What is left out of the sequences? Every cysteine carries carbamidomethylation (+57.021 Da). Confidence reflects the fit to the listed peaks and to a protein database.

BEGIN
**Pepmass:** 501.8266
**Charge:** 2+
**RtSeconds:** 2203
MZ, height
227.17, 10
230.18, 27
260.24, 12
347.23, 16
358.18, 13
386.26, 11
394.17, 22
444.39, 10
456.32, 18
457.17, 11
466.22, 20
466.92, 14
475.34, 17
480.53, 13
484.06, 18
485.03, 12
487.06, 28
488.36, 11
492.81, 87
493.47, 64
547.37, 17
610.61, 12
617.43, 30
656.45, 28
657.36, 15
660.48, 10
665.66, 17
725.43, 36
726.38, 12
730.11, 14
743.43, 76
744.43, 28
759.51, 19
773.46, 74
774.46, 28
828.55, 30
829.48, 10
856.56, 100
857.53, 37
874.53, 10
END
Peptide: SRVISLSIK
Estimated probability: 0.99
Modified residues: none | Chemical formula: C44H83N13O13 | Error: +15.3 ppm | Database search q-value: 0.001 | Stretches of unproven order: S1-R2, S5-L6
Peak annotations: b8 = 856.56, p-H2O++ = 492.81, b7 = 743.43, b8 13C = 857.53, b7-H2O = 725.43, a8 = 828.55, b6 = 656.45, b7 13C = 744.43, y7 = 759.51, b4 = 456.32, y5 = 547.37, y3 = 347.23, b6 13C = 657.36, y2 = 260.24, b7-H2O 13C = 726.38, y6 = 660.48, b2-NH3 = 227.17

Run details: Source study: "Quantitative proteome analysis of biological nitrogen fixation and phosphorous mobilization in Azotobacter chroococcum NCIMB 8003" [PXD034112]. Conditions of this sample: organism: Azotobacter chroococcum; strain: NCIMB 8003; material: cells. The peptides come from proteins digested with trypsin. Spectra from Orbitrap Fusion, fragmentation method CID. Fragment masses are of low resolution, good to about 0.5 m/z.